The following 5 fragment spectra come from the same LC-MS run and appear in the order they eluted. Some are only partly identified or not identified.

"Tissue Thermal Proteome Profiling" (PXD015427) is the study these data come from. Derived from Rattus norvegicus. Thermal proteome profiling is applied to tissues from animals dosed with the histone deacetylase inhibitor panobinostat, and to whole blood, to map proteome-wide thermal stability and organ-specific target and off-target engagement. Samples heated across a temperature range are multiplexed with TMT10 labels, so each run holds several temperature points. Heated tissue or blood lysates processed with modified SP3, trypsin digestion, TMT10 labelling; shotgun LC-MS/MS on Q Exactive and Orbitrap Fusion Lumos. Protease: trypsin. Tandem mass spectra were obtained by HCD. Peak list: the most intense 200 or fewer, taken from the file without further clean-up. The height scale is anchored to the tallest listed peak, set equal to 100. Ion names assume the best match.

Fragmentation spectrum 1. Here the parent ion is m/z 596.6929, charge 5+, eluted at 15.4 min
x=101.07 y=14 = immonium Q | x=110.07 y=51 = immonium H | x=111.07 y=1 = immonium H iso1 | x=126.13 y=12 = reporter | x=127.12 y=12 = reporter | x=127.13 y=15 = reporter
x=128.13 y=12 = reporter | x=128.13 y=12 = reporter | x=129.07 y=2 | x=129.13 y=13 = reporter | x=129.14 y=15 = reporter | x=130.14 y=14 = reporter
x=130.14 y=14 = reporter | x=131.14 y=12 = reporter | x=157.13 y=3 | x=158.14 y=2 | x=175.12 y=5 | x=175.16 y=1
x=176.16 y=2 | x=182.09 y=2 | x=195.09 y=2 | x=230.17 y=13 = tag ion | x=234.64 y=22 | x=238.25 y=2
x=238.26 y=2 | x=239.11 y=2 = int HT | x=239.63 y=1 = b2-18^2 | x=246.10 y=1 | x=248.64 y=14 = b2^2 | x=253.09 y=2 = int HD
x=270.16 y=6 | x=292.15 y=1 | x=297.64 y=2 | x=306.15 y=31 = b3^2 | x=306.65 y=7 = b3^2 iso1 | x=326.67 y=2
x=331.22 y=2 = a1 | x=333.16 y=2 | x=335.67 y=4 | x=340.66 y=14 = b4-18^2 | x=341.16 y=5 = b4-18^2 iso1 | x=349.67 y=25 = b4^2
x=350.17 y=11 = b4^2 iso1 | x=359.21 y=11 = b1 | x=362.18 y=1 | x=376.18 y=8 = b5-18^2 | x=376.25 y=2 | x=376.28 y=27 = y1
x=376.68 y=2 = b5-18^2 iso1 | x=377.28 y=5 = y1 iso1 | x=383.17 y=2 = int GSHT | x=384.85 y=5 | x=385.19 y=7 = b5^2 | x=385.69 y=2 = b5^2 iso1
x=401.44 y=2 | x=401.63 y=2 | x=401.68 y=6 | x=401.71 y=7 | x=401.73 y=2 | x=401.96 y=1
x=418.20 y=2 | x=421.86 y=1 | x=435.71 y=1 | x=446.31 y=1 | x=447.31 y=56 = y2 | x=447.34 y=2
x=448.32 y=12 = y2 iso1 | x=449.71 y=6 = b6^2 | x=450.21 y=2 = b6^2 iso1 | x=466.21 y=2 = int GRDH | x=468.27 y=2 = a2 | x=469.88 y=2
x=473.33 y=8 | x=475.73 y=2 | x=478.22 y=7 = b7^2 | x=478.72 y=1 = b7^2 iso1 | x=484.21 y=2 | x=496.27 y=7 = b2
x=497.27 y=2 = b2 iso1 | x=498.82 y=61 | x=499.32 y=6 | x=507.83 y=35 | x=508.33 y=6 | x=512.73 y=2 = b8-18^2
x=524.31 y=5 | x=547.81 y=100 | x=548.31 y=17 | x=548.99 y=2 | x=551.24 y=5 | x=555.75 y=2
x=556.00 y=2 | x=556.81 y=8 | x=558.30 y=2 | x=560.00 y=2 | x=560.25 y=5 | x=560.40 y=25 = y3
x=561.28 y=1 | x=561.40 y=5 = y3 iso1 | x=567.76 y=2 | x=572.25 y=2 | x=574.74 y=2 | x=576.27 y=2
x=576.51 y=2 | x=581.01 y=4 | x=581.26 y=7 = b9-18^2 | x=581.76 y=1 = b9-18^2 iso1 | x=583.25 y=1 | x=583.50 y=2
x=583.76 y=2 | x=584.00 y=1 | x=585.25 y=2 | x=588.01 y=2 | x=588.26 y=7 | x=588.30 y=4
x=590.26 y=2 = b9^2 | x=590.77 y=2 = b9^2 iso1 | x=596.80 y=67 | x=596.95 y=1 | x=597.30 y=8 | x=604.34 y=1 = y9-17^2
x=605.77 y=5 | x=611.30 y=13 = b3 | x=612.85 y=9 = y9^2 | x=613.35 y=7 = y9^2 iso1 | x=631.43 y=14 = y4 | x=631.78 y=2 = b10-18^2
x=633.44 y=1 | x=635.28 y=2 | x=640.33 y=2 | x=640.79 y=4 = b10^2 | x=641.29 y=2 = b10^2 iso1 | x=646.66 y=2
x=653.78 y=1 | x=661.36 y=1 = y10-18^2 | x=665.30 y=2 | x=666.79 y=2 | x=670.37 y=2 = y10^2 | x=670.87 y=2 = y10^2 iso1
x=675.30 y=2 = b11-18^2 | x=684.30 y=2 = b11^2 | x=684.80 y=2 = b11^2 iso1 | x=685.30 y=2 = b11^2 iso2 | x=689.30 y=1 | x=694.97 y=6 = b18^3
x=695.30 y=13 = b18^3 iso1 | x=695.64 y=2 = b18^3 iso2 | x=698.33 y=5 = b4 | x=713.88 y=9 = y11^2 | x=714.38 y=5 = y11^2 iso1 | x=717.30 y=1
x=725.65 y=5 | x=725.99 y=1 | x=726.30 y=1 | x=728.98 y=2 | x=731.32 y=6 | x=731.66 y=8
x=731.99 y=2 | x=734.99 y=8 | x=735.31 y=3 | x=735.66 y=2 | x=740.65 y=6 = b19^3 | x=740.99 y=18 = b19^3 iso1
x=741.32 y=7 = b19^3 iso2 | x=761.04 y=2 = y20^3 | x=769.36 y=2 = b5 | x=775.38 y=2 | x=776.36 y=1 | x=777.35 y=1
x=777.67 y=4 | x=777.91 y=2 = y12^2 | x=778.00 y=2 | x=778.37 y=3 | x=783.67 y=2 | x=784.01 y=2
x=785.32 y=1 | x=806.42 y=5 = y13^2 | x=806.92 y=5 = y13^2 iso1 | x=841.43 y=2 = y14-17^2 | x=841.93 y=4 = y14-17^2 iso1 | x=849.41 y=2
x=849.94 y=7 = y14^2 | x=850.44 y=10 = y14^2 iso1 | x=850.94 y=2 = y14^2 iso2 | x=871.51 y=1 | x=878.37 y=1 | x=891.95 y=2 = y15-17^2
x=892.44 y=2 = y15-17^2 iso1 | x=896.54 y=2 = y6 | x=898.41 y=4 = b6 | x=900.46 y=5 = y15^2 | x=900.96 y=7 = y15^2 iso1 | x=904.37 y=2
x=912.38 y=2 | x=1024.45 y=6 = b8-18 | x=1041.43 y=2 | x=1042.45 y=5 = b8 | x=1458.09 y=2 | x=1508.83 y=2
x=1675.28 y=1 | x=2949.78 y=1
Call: [TMT6plex]-EHDSAEGSHTSGQSN[Deamidated]GRDHQALAK[TMT6plex] with an M+1 precursor
Confidence in the match: very likely, 90%
Chemical formula: C115[13C]8H194N38[15N]2O46

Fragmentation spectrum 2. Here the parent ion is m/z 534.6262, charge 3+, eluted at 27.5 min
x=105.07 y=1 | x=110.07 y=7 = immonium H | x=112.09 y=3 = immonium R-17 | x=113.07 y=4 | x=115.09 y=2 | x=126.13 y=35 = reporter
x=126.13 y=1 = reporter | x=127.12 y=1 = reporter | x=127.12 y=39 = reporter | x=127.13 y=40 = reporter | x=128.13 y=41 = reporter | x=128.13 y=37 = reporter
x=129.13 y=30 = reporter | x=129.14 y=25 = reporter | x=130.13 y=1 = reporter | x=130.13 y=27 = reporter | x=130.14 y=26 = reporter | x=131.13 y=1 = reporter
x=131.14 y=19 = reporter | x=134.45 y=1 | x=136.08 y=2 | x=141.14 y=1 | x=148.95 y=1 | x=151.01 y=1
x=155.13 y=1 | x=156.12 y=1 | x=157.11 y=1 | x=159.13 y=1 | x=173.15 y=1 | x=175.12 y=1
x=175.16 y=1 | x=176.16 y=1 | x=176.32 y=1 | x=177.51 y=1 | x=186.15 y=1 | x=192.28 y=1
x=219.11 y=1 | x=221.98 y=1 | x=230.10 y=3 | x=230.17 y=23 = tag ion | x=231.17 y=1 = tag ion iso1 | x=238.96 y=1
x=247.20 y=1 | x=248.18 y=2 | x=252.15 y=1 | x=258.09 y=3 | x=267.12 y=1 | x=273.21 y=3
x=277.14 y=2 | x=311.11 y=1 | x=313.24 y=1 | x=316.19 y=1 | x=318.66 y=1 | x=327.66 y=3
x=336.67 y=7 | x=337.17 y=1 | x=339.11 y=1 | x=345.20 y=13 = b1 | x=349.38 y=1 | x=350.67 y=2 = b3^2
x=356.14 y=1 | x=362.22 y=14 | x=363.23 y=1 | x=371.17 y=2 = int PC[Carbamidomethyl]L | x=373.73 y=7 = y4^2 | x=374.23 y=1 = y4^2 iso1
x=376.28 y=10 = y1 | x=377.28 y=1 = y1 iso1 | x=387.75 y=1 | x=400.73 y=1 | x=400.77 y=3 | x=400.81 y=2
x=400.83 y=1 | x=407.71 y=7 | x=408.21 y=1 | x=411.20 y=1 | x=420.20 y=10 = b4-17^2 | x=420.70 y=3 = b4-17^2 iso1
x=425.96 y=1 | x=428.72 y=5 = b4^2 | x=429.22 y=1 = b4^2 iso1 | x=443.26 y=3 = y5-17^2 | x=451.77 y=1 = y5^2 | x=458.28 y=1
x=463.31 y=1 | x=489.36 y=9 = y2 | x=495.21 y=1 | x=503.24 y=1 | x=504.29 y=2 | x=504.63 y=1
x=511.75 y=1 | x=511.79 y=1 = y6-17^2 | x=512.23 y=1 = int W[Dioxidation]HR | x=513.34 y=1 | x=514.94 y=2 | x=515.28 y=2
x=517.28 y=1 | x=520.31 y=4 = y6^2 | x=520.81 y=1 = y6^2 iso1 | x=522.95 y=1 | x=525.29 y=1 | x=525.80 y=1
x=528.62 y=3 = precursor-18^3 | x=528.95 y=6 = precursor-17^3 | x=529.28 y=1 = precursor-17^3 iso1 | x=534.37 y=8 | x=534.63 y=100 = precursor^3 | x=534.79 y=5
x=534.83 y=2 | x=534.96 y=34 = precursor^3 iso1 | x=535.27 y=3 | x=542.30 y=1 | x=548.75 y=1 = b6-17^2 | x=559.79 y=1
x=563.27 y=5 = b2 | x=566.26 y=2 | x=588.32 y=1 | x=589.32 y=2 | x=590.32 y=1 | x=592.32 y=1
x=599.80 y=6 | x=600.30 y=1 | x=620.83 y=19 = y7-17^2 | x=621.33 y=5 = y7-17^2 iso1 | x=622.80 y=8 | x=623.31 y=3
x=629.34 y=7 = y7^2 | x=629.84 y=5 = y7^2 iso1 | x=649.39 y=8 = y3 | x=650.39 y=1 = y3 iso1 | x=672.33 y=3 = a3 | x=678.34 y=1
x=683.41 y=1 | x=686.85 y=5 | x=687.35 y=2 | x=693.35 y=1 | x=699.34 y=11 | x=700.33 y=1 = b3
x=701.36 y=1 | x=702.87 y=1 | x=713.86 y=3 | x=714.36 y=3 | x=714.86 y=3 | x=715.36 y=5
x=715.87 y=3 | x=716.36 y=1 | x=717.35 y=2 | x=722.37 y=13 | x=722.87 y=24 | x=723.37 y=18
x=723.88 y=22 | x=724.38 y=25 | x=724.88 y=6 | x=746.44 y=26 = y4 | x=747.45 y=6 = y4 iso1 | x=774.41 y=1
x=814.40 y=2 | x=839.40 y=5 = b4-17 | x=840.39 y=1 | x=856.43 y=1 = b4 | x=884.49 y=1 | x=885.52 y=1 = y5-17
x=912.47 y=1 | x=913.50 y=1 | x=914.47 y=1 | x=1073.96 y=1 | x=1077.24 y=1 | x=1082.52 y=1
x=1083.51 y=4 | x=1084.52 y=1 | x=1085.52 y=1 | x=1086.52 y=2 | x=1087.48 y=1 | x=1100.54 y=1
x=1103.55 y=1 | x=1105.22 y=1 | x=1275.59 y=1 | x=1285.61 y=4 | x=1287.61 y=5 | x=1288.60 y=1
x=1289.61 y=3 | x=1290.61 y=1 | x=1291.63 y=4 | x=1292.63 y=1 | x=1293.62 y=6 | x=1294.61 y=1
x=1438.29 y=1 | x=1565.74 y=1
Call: [TMT6plex]-DW[Dioxidation]HRPC[Carbamidomethyl]LK[TMT6plex]
Confidence in the match: very likely, 90%
Chemical formula: C65[13C]8H114N18[15N]2O18S

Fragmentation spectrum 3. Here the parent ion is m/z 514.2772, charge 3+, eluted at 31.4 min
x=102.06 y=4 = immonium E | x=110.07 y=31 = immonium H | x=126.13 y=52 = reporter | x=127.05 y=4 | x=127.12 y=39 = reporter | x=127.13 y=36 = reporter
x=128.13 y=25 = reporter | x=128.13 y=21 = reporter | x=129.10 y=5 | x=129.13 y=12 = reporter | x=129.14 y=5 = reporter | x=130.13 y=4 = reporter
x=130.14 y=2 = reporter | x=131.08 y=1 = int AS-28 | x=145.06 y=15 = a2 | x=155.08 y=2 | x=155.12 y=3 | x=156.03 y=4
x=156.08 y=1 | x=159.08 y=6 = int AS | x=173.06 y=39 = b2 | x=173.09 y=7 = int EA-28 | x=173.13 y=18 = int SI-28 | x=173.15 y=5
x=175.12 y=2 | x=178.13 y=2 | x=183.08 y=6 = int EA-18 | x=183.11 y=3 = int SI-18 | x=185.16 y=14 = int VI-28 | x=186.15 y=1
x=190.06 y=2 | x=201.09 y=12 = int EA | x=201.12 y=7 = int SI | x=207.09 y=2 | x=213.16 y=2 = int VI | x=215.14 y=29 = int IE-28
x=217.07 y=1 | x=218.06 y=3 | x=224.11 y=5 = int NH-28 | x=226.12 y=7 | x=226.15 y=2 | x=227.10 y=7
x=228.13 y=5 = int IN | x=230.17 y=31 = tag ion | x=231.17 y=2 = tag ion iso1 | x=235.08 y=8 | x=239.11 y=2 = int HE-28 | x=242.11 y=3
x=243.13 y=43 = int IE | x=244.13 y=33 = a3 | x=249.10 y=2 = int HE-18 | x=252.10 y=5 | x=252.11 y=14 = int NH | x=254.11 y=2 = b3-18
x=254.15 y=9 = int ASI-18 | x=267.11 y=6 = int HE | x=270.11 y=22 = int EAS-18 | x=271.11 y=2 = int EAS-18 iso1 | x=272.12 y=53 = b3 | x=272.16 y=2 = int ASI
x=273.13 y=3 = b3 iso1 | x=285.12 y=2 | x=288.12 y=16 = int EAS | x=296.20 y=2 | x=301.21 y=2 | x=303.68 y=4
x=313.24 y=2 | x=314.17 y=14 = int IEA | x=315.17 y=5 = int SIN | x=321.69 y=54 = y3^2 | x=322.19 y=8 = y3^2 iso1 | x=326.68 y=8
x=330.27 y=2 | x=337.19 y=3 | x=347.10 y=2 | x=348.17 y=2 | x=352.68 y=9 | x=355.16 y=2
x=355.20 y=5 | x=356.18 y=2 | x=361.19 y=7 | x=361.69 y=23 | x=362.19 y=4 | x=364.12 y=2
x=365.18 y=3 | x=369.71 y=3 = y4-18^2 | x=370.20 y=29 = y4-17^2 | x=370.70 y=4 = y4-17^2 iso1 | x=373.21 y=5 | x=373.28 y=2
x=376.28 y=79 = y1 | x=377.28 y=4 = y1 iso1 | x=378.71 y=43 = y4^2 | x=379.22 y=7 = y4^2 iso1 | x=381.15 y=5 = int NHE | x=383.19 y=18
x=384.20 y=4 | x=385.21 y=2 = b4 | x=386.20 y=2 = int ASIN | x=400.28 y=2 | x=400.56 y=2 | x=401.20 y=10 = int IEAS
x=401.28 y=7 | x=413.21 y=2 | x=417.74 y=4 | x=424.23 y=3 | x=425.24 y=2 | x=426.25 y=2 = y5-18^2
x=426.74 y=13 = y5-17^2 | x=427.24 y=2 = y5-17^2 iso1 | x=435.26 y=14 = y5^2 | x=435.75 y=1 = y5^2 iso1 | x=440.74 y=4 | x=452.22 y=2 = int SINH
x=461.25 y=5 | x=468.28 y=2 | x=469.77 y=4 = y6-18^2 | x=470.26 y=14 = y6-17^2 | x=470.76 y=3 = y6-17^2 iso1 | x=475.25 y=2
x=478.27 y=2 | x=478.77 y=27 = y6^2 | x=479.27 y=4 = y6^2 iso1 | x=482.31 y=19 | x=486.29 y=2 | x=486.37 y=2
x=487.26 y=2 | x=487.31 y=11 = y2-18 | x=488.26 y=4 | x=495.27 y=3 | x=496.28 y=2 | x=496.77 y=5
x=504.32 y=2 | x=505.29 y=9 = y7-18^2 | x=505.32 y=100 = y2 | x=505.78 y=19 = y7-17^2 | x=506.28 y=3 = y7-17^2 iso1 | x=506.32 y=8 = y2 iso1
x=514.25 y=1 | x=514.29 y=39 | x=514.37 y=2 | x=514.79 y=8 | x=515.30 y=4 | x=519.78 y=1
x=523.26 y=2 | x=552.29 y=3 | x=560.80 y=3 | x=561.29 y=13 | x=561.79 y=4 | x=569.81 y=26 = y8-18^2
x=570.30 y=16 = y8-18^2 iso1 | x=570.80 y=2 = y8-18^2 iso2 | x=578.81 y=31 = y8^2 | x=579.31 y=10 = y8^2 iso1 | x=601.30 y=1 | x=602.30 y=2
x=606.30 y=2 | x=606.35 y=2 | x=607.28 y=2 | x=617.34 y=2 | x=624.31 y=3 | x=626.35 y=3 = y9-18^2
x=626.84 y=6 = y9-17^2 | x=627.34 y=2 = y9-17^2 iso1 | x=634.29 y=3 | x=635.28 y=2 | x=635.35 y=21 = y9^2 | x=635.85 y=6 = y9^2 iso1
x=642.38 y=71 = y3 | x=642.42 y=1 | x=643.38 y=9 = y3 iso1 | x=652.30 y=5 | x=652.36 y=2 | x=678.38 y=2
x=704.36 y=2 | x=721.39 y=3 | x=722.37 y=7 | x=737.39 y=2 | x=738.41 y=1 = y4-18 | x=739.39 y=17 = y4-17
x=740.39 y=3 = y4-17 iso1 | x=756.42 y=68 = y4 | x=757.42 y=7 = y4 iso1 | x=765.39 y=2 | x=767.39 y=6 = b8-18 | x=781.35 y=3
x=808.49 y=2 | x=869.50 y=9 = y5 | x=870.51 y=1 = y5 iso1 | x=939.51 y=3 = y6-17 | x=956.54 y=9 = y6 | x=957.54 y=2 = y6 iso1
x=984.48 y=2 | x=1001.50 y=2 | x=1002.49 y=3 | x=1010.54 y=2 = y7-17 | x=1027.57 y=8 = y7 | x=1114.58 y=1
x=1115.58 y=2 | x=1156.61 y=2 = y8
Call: DGVIEASINHEK[TMT6plex]
Confidence in the match: near certain, 99%
Chemical formula: C63[13C]4H110N17[15N]O23

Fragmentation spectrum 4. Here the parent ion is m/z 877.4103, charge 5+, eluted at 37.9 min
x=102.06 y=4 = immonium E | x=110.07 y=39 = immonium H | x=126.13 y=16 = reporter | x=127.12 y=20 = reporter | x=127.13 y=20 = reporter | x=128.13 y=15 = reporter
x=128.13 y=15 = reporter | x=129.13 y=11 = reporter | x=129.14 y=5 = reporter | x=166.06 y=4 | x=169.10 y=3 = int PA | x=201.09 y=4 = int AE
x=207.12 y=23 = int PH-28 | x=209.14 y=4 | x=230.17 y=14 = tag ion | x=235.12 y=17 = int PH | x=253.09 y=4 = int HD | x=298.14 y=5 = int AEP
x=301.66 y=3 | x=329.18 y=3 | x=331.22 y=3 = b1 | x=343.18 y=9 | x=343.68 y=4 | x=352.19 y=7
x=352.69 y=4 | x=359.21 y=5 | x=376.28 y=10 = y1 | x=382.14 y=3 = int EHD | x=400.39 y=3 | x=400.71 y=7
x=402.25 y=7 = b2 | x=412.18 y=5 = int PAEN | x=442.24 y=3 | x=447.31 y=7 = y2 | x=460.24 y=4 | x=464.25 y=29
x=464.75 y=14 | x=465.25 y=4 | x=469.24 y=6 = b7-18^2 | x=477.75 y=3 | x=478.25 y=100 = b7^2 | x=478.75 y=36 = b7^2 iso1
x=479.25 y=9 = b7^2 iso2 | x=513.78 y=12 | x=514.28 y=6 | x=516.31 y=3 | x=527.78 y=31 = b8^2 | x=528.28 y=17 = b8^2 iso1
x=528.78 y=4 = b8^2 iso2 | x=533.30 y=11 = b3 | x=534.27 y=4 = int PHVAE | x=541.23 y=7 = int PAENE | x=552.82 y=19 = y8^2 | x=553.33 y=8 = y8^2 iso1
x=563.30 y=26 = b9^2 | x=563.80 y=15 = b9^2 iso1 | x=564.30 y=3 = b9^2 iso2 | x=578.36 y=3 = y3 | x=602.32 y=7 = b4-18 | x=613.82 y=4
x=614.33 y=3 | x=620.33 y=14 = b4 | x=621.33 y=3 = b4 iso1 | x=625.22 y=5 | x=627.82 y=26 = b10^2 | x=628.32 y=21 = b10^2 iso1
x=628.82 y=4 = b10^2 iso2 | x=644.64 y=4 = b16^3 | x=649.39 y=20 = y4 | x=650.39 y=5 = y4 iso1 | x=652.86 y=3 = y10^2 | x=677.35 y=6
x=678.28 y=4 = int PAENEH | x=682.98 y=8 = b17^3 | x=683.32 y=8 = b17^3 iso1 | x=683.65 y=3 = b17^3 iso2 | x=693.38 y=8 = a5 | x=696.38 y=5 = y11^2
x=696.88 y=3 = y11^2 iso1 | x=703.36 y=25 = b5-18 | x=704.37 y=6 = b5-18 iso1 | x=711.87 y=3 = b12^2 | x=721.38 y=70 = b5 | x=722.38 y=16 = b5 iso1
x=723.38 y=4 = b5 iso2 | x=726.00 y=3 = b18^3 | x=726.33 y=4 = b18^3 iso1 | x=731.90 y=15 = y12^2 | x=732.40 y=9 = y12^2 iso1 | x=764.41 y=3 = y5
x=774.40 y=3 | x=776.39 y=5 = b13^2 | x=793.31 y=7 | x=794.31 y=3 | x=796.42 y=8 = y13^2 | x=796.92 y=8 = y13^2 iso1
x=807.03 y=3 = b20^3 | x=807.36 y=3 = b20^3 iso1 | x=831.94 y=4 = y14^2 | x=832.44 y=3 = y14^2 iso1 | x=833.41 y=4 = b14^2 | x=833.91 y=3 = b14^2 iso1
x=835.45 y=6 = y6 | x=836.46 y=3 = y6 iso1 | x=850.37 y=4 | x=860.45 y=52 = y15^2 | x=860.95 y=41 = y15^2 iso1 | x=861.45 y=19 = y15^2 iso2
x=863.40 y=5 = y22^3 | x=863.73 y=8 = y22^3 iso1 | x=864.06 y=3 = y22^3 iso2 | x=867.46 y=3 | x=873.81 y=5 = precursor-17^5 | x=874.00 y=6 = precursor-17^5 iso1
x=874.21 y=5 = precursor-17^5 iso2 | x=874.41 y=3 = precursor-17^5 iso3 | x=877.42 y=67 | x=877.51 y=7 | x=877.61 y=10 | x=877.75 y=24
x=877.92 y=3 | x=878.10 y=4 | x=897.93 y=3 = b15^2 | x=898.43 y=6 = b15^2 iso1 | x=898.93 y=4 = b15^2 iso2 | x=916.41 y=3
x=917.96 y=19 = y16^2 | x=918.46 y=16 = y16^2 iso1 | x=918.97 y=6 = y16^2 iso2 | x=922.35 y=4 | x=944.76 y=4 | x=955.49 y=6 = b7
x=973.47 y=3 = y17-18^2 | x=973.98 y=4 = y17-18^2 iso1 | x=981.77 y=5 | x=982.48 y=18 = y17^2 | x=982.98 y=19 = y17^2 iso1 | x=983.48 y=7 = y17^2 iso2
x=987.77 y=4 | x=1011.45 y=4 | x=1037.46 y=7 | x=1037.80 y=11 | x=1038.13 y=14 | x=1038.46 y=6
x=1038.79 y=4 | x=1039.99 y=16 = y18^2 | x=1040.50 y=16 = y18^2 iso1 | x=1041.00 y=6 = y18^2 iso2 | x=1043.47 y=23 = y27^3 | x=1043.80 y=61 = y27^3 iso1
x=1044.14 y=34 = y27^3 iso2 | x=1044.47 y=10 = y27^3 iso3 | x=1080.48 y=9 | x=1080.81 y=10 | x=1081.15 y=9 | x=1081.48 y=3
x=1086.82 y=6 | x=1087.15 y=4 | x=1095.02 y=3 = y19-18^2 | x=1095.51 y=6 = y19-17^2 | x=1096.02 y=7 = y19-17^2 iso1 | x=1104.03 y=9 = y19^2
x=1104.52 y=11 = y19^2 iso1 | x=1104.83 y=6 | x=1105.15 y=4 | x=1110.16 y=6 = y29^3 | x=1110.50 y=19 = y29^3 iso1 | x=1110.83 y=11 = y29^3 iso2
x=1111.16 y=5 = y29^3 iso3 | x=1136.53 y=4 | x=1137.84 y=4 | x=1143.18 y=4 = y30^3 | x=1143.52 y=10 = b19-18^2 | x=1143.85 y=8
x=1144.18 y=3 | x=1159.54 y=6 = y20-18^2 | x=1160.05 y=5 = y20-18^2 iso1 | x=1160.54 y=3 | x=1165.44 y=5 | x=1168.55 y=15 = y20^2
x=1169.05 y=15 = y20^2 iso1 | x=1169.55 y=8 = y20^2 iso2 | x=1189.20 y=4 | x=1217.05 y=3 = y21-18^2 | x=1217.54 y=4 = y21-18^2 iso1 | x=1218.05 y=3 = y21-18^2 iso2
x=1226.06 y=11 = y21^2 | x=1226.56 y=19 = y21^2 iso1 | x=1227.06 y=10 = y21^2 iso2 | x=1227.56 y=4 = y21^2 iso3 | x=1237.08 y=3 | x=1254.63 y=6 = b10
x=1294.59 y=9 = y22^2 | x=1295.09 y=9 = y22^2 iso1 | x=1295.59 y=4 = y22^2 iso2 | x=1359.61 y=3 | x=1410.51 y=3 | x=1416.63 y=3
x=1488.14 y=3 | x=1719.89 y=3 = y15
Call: [TMT6plex]-TAMSTPHVAEPAENEHDEQDEN[Deamidated]GAEASAELRADAMAK[TMT6plex] with an M+1 precursor
Confidence in the match: very likely, 90%
Chemical formula: C174[13C]8H287N49[15N]2O70S2

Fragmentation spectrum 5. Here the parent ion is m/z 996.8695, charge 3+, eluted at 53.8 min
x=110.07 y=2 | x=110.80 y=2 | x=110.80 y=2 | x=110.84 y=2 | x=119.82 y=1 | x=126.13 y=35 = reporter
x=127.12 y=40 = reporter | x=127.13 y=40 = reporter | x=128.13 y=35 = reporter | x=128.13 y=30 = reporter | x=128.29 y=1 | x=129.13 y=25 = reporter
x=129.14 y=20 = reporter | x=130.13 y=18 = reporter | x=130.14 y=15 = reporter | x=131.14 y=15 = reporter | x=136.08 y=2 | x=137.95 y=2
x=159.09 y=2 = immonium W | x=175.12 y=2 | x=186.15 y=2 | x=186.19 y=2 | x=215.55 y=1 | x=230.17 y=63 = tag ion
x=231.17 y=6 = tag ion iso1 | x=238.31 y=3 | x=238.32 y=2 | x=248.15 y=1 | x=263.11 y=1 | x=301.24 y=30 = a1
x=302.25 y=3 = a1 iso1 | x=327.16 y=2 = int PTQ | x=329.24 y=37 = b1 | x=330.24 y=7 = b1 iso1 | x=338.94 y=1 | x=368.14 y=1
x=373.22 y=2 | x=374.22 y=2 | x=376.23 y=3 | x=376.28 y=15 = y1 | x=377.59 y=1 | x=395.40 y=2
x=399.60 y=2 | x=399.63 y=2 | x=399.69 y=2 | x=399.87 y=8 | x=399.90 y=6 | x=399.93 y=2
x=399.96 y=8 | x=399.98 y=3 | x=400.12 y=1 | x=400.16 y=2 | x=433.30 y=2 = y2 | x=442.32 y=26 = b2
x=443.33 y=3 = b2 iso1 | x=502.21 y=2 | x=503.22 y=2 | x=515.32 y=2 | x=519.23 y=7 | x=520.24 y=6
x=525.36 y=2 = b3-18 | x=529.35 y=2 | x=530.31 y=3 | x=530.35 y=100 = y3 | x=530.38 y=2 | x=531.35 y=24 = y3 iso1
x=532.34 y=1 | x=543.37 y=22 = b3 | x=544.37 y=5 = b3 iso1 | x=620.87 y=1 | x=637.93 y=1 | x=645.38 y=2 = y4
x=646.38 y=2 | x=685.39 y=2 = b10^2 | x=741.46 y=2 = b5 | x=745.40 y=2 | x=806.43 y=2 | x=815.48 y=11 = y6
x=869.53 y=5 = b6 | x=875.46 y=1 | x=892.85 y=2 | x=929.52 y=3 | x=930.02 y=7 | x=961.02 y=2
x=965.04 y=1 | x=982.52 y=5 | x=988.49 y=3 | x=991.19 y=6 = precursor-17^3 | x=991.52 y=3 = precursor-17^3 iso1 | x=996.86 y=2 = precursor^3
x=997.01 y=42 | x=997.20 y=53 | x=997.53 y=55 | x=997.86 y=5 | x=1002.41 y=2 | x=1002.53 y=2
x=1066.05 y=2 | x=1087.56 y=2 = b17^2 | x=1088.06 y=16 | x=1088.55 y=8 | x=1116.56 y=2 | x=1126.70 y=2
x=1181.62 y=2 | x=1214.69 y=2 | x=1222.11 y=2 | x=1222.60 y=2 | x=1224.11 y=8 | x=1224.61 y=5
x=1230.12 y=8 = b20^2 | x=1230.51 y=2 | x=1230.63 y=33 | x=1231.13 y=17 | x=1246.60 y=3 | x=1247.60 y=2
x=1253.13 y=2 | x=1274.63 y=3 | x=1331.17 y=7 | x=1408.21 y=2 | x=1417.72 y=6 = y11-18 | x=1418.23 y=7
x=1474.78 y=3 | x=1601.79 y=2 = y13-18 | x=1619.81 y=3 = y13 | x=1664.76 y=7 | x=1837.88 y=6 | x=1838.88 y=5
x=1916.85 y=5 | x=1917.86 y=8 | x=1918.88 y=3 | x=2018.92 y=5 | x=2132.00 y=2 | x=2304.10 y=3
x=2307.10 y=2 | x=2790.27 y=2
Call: [TMT6plex]-VLTPTQVMNRPSSISW[Dioxidation]DGLDPGK[TMT6plex]
Confidence in the match: likely, 80%